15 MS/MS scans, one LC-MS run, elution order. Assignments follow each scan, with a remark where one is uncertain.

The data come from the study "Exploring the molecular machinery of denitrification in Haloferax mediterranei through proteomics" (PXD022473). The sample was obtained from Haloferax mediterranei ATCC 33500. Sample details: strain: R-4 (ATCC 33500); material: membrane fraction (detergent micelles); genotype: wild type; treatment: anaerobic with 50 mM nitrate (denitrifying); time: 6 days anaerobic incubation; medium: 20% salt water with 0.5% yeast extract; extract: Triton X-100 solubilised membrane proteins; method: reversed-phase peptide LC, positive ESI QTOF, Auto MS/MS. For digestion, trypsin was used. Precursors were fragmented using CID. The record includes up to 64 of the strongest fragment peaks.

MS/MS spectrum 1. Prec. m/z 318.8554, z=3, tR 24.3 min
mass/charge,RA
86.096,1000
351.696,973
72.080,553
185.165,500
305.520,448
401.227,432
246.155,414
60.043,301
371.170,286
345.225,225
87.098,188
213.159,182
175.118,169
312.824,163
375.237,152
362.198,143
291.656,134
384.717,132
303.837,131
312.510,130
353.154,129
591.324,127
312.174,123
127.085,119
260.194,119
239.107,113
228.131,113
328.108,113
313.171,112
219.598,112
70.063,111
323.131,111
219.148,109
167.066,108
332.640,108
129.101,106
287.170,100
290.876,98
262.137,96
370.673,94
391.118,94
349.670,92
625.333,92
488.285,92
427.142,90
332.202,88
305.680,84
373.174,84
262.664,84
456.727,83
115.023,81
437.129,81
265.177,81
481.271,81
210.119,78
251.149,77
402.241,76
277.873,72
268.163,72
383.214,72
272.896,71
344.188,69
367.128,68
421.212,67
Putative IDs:
1. LHTLSGVAR with an M+1 precursor (45%)
Fragment matches: 86.096 = imm(L/I), 72.080 = imm(V), 246.155 = y2, 60.043 = imm(S), 345.225 = y3, 175.118 = y1, 591.324 = b6-H2O, 228.131 = internal GVA, 251.149 = b2, 402.241 = y4

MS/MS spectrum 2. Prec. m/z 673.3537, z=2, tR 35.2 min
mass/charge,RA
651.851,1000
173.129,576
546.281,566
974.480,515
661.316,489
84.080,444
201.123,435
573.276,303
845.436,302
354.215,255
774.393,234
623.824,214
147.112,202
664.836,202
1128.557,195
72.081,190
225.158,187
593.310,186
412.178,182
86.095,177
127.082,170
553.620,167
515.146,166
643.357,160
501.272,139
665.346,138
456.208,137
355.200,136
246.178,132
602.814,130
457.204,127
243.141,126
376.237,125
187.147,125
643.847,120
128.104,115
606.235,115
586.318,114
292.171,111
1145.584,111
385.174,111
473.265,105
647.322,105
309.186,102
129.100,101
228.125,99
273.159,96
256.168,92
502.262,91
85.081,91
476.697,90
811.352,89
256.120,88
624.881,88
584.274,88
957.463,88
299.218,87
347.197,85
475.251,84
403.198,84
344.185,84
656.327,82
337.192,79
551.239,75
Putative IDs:
1. VTK(+43.01)EALDANDVK (90%)
Precursor error: +3.2 ppm
Bonds covered: 10 of 11
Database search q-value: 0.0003
Order not fixed by the main ion series: N9-D10
Fragment matches: 173.129 = a2, 546.281 = y5, 974.480 = y9, 661.316 = y6, 84.080 = imm(K-NH3), 201.123 = b2, 845.436 = y8, 354.215 = b3-H2O, 774.393 = y7, 623.824 = y11++, 147.112 = y1, 664.836 = p-NH3++, 1128.557 = y10-NH3, 72.081 = imm(V), 86.095 = imm(L/I), 501.272 = b4, 355.200 = b3-NH3, 246.178 = y2, 1145.584 = y10, 957.463 = y9-NH3, 475.251 = y4, 344.185 = y3-NH3

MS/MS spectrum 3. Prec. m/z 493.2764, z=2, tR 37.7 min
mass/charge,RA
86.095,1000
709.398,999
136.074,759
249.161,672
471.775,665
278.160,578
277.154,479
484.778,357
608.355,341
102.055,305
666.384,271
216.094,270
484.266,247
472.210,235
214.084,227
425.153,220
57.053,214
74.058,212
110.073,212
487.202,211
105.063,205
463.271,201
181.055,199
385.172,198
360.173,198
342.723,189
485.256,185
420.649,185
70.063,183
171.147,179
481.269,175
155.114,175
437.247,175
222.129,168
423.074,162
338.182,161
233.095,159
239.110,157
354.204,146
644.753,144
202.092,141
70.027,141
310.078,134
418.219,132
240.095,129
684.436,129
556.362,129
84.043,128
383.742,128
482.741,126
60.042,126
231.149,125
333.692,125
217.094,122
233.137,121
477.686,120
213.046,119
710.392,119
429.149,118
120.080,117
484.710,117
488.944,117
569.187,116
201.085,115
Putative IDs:
1. LYTVK(+43.01)YR (85%)
Precursor error: -1.0 ppm
Bonds covered: 3 of 6
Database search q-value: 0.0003
Order not fixed by the main ion series: L1-Y2, V4-K5, Y6-R7
Fragment matches: 86.095 = imm(L/I), 709.398 = y5, 136.074 = imm(Y), 249.161 = a2, 277.154 = b2, 608.355 = y4, 484.266 = p-H2O++, 338.182 = y2

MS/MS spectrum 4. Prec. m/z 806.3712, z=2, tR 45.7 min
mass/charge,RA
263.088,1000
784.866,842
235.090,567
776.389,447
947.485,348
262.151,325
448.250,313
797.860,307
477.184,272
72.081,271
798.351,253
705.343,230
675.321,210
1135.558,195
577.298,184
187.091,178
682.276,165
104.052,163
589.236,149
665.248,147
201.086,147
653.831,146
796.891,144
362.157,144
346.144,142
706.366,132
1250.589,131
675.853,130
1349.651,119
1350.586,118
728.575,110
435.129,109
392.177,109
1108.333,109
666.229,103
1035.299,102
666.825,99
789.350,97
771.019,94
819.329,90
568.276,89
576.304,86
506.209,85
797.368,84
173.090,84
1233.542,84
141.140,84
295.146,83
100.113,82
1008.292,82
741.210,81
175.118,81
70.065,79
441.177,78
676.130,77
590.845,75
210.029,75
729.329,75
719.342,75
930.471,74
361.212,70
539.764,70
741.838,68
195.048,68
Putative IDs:
1. MMVDGM(+15.99)KAQQS(+27.99)VSR (25%)
2. MMVDGM(+15.99)K(+27.99)AQQSVSR (25%)
The peaks do not settle the modification site.
Fragment matches (top candidate): 263.088 = b2, 235.090 = a2, 262.151 = y2, 797.860 = p-NH3++, 477.184 = b4, 72.081 = imm(V), 675.321 = y12++, 1135.558 = y10, 104.052 = imm(M), 362.157 = b3, 346.144 = internal MVD, 1250.589 = y11, 1349.651 = y12, 1350.586 = b12, 666.825 = y12-NH3++, 568.276 = y10++, 797.368 = p-H2O++, 1233.542 = y11-NH3, 175.118 = y1, 361.212 = y3, 539.764 = y9++

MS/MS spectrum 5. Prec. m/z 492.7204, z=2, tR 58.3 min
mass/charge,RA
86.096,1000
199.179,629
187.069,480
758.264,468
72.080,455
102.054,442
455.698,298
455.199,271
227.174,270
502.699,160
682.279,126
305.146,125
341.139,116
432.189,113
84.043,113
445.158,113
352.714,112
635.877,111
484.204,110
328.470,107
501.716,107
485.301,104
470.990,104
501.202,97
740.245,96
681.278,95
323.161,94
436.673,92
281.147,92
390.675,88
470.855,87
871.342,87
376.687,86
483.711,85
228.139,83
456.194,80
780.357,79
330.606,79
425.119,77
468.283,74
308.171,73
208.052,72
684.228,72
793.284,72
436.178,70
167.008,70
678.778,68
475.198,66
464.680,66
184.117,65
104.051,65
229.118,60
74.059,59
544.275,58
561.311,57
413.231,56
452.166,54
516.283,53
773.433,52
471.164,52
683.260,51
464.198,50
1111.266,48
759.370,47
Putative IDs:
1. LLDAMDVEG, carrying a sodium ion in place of a proton (+21.982 Da) at an undetermined site (90%)
Fragment matches: 86.096 = imm(L/I), 199.179 = a2, 187.069 = y2-H2O, 758.264 = y7, 72.080 = imm(V), 102.054 = imm(E), 227.174 = b2, 84.043 = imm(E-H2O), 484.204 = p-NH3++, 740.245 = y7-H2O, 681.278 = b6, 871.342 = y8, 483.711 = p-H2O++, 780.357 = b7, 104.051 = imm(M), 229.118 = internal LD, 544.275 = b5, 413.231 = b4, 516.283 = a5

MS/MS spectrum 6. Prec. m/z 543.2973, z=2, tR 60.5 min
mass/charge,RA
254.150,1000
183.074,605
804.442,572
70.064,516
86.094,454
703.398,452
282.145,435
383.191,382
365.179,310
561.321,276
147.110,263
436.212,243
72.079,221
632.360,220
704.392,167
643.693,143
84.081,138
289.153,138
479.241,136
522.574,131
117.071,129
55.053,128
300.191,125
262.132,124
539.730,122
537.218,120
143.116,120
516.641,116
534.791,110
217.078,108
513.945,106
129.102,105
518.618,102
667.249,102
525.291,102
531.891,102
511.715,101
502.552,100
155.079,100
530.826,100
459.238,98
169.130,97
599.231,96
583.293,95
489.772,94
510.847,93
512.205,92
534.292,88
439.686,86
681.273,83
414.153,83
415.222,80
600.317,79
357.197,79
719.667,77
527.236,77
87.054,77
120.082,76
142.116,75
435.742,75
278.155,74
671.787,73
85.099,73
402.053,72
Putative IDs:
1. (+27.99)-GPVTAAETAIK (90%)
Precursor error: +3.3 ppm
Bonds covered: 6 of 10
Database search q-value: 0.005
Order not fixed by the main ion series: G1-P2, E7-I10
Fragment matches: 254.150 = a3, 183.074 = b2, 804.442 = y8, 70.064 = imm(P), 86.094 = imm(L/I), 703.398 = y7, 282.145 = b3, 383.191 = b4, 365.179 = b4-H2O, 561.321 = y5, 147.110 = y1, 436.212 = b5-H2O, 72.079 = imm(V), 632.360 = y6, 84.081 = imm(K-NH3), 534.791 = p-NH3++, 129.102 = y1-H2O, 155.079 = a2, 534.292 = p-H2O++

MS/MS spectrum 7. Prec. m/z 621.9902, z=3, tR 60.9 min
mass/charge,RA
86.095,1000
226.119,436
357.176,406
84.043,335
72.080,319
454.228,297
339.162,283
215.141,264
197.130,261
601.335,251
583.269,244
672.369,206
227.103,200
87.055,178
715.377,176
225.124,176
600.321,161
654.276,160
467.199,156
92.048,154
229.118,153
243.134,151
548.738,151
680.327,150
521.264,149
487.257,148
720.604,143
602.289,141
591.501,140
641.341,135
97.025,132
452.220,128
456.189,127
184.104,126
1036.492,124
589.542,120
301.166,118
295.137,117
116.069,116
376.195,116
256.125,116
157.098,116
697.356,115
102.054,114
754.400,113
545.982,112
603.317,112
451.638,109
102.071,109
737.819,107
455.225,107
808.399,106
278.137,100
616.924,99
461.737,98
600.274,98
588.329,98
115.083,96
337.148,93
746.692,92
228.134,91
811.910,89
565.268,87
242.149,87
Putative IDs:
1. EINPEPQLDINPKDAK(+43.01) (75%)
2. EINPEPQLDINPK(+43.01)DAK (15%)
The peaks do not settle the modification site.
Fragment matches (top candidate): 86.095 = imm(L/I), 226.119 = internal PQ, 357.176 = b3, 84.043 = imm(E-H2O), 454.228 = b4, 339.162 = b3-H2O, 215.141 = a2, 601.335 = y5, 583.269 = b5, 227.103 = internal PE, 87.055 = imm(N), 715.377 = y6, 225.124 = b2-H2O, 229.118 = internal LD, 243.134 = b2, 680.327 = b6, 487.257 = y4-NH3, 641.341 = y11++, 1036.492 = b9, 301.166 = y5++, 697.356 = y6-H2O, 102.054 = a1, 754.400 = y13++, 455.225 = internal NPKD, 808.399 = b7, 228.134 = internal IN, 565.268 = b5-H2O, 242.149 = internal QL

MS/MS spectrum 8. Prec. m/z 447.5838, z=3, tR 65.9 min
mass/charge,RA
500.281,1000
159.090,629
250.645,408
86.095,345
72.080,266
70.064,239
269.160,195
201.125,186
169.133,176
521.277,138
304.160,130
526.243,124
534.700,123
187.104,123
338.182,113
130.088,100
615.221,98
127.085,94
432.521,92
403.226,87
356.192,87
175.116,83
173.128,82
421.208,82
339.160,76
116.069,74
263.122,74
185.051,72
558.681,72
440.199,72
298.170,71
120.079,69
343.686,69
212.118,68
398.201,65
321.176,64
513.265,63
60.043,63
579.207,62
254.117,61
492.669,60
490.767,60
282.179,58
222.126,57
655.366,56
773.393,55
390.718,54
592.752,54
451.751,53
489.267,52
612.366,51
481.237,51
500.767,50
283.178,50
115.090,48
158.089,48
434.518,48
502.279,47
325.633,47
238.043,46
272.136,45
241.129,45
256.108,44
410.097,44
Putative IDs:
1. LSVPK(+43.01)SWPVER (90%)
Precursor error: +3.5 ppm
Bonds covered: 8 of 10
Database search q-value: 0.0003
Order not fixed by the main ion series: L1-S2, P4-K5
Fragment matches: 500.281 = y4, 159.090 = imm(W), 250.645 = y4++, 86.095 = imm(L/I), 72.080 = imm(V), 70.064 = imm(P), 269.160 = internal PK(+43.01), 201.125 = b2, 521.277 = y8++, 304.160 = y2, 338.182 = internal PK(+43.01)S-H2O, 403.226 = y3, 356.192 = internal PK(+43.01)S, 175.116 = y1, 173.128 = a2, 343.686 = y5++, 60.043 = imm(S), 282.179 = b3-H2O, 655.366 = b6, 773.393 = y6

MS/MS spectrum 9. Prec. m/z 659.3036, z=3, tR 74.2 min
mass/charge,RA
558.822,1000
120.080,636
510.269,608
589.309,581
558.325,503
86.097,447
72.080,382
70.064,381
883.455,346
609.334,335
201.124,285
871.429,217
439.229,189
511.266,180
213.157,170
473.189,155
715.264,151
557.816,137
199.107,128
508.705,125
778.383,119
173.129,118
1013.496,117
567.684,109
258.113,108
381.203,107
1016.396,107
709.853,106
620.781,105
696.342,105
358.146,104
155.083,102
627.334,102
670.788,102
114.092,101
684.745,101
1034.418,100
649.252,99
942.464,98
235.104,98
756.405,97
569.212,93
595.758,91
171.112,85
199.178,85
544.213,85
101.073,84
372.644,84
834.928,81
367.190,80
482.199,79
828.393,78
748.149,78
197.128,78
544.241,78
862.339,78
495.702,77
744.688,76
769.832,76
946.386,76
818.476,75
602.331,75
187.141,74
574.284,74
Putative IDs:
1. FHN(+0.98)GEEFTAADFVATYR (90%)
Precursor error: +7.2 ppm
Bonds covered: 9 of 16
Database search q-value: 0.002
Order not fixed by the main ion series: F1-E6, T15-R17
Fragment matches: 120.080 = imm(F), 510.269 = y4, 72.080 = imm(V), 609.334 = y5, 871.429 = y7, 439.229 = y3, 473.189 = b8-H2O++, 715.264 = b6, 508.705 = b9-H2O++, 1013.496 = y9, 1016.396 = b9-H2O, 1034.418 = b9, 942.464 = y8, 756.405 = y6, 482.199 = b8++, 862.339 = b7

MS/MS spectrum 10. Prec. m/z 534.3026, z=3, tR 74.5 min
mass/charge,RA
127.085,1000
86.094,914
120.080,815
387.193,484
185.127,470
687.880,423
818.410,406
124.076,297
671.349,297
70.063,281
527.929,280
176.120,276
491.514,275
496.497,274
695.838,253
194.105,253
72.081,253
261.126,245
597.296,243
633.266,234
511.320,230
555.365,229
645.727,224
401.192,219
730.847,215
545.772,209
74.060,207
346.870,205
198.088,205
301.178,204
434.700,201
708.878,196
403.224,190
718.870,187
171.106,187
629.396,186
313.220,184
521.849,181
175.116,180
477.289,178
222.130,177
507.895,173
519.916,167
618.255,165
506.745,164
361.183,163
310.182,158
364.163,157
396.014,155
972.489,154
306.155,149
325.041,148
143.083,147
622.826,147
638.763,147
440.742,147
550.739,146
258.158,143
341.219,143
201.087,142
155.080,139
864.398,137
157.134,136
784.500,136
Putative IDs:
1. IAGVGLTK(+43.01)FGNLPDR (85%)
Precursor error: +7.9 ppm
Bonds covered: 7 of 14
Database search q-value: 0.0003
Order not fixed by the main ion series: I1-A2, G3-V4, G5-L6, T7-K8, G10-L12, P13-D14
Fragment matches: 86.094 = imm(L/I), 120.080 = imm(F), 387.193 = y3, 185.127 = b2, 818.410 = y7, 671.349 = y6, 70.063 = imm(P), 194.105 = y3++, 72.081 = imm(V), 597.296 = y5-NH3, 511.320 = b6, 401.192 = y7-NH3++, 545.772 = y9++, 74.060 = imm(T), 708.878 = y13++, 313.220 = a4, 175.116 = y1, 972.489 = y8-NH3, 341.219 = b4, 157.134 = a2

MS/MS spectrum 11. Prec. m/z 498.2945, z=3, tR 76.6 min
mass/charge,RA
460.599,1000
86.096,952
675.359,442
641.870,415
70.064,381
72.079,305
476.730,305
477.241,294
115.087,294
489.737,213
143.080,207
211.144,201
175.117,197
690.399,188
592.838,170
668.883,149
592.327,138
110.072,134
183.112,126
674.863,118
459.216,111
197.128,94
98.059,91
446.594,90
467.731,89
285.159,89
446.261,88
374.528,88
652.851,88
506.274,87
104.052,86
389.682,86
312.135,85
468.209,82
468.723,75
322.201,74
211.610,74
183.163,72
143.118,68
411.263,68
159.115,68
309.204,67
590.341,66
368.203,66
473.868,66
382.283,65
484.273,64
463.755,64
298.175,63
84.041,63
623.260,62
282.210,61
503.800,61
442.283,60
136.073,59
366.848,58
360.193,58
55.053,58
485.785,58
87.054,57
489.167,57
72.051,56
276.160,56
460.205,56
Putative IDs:
1. LPVTLIHEMIK(+43.01)R (85%)
Precursor error: +1.4 ppm
Bonds covered: 7 of 11
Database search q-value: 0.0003
Order not fixed by the main ion series: L5-H7, M9-K11
Fragment matches: 460.599 = y11+++, 86.096 = imm(L/I), 641.870 = y10++, 70.064 = imm(P), 72.079 = imm(V), 211.144 = b2, 175.117 = y1, 690.399 = y11++, 592.327 = y9++, 110.072 = imm(H), 104.052 = imm(M), 411.263 = b4, 590.341 = y4, 298.175 = internal PVT, 442.283 = y3-NH3, 360.193 = y5++

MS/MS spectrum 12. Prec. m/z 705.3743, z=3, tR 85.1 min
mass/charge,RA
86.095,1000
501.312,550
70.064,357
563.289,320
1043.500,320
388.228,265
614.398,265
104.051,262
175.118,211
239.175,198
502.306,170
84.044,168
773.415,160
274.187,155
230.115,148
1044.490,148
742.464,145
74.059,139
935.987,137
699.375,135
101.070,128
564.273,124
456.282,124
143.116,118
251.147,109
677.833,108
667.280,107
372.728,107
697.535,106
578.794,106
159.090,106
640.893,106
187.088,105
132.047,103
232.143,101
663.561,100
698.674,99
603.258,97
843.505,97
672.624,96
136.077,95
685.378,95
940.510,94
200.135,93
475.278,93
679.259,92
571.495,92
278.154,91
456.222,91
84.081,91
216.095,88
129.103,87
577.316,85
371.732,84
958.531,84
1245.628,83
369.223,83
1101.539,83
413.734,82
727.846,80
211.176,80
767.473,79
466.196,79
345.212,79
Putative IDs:
1. AIQTLK(+43.01)DDDIDTQLINVR (55%)
2. (+43.01)-AIQTLKDDDIDTQLINVR (30%)
The peaks do not settle the modification site.
Fragment matches (top candidate): 86.095 = imm(L/I), 501.312 = y4, 1043.500 = b9, 388.228 = y3, 614.398 = y5, 175.118 = y1, 84.044 = imm(Q-NH3), 274.187 = y2, 742.464 = y6, 74.059 = imm(T), 699.375 = p-H2O+++, 101.070 = imm(Q), 456.282 = internal IQTL, 677.833 = b12-H2O++, 578.794 = b10++, 843.505 = y7, 940.510 = y8-H2O, 456.222 = b8-NH3++, 371.732 = y6++, 958.531 = y8

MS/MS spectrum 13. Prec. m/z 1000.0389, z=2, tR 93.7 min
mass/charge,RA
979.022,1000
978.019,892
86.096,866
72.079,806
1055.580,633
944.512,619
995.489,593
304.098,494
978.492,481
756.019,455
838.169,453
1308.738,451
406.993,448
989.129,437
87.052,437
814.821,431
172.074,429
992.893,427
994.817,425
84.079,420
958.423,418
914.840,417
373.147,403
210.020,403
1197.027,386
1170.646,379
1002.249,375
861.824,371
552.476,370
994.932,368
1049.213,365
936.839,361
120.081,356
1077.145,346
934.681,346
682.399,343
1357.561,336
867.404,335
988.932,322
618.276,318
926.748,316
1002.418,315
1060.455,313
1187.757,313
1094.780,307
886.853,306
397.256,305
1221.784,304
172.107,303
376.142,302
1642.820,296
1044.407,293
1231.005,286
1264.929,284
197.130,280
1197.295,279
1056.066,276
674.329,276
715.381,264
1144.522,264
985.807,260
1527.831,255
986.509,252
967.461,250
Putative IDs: unidentified

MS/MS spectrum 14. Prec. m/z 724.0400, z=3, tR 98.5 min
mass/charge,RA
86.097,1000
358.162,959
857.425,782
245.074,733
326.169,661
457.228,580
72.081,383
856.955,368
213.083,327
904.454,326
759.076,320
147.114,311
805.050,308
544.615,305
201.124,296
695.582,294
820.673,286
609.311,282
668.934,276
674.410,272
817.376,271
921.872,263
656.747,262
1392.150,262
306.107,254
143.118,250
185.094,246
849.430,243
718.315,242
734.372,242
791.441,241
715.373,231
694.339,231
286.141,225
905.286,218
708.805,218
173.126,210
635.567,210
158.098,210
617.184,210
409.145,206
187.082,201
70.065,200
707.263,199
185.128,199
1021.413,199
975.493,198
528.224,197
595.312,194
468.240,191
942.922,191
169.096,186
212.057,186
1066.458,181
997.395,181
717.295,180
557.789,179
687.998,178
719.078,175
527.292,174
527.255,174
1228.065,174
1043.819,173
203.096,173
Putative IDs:
1. DEIVPIDPDSIADDTELALK with an M+1 precursor (85%)
Bonds covered: 8 of 19
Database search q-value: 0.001
Order not fixed by the main ion series: D1-E2, P5-D7, P8-I11, T15-L19
Fragment matches: 86.097 = imm(L/I), 358.162 = b3, 245.074 = b2, 326.169 = internal PID, 457.228 = b4, 72.081 = imm(V), 904.454 = y8, 147.114 = y1, 674.410 = y6, 694.339 = y13++, 70.065 = imm(P), 975.493 = y9

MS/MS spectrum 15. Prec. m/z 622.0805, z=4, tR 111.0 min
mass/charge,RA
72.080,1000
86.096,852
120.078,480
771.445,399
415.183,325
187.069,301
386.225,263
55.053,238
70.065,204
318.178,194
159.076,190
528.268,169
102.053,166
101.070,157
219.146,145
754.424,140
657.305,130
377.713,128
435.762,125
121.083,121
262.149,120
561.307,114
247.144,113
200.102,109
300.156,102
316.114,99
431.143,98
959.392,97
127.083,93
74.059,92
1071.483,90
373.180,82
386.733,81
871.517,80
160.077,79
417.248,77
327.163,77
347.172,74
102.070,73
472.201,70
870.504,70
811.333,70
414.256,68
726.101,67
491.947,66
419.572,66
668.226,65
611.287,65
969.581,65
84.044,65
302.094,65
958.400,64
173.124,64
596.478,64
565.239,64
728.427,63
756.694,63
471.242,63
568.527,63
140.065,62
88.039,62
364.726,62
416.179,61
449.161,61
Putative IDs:
1. DALDIEEGDLVQAFVVPIK(+43.01)QSR (90%)
Precursor error: +2.8 ppm
Bonds covered: 12 of 21
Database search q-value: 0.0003
Order not fixed by the main ion series: D1-A2, E7-D9, V11-F14, P17-I18, K19-Q20, S21-R22
Fragment matches: 72.080 = imm(V), 86.096 = imm(L/I), 120.078 = imm(F), 771.445 = y6, 415.183 = b4, 187.069 = b2, 386.225 = y6++, 70.065 = imm(P), 318.178 = internal AFV, 159.076 = a2, 528.268 = b5, 102.053 = imm(E), 101.070 = imm(Q), 754.424 = y6-NH3, 657.305 = b6, 377.713 = y6-NH3++, 435.762 = y7++, 121.083 = imm(F) M+1, 262.149 = y2, 561.307 = y4, 247.144 = internal FV, 200.102 = internal QA, 300.156 = b3, 316.114 = internal EEG, 431.143 = internal EEGD, 1071.483 = b10, 373.180 = y3-NH3, 417.248 = internal AFVV, 347.172 = internal QAF, 870.504 = y7, 969.581 = y8, 84.044 = imm(E-H2O), 958.400 = b9, 471.242 = internal LDIE, 88.039 = a1